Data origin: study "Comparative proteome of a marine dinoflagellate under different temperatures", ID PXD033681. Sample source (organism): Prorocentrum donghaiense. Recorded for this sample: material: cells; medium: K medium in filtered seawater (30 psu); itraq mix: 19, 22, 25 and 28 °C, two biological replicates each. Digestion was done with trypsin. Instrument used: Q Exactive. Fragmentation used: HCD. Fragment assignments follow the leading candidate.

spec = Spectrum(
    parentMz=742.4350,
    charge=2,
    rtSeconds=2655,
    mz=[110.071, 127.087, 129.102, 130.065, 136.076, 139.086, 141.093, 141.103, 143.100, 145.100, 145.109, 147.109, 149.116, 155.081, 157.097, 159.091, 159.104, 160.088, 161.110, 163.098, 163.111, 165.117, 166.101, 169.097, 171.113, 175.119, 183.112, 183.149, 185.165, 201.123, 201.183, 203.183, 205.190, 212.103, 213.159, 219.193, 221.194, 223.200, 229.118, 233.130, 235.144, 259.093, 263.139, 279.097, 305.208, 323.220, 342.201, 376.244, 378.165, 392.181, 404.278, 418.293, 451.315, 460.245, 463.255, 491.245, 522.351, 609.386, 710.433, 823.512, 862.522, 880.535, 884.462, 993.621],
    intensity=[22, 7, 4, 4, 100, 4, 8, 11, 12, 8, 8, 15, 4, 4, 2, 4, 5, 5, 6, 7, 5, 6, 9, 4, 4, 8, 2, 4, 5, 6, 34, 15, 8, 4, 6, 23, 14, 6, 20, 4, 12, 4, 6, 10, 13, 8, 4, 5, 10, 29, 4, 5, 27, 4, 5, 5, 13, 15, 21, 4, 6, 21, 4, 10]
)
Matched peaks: immonium Y (136.076); LG internal (171.113); VL-CO internal (185.165); a2 (201.123); VL internal (213.159); b2 (229.118); YV-CO internal (235.144); YV internal (263.139); DY internal (279.097); intact tag (305.208); DYV internal (378.165); b3 (392.181); y1 (451.315); a4 (463.255); b4 (491.245); y2 (522.351); y3 (609.386); y4 (710.433); y5 (823.512); y6-H2O (862.522); y6 (880.535); y7 (993.621)
Best match: LDYVLGLTSAK[+304.2054] [99%]
Molecular formula: C61[13C]7H114N15[15N]O20; Precursor error: -3.1 ppm; Observed mass: 1482.855 Da; Order taken from the database: L1-D2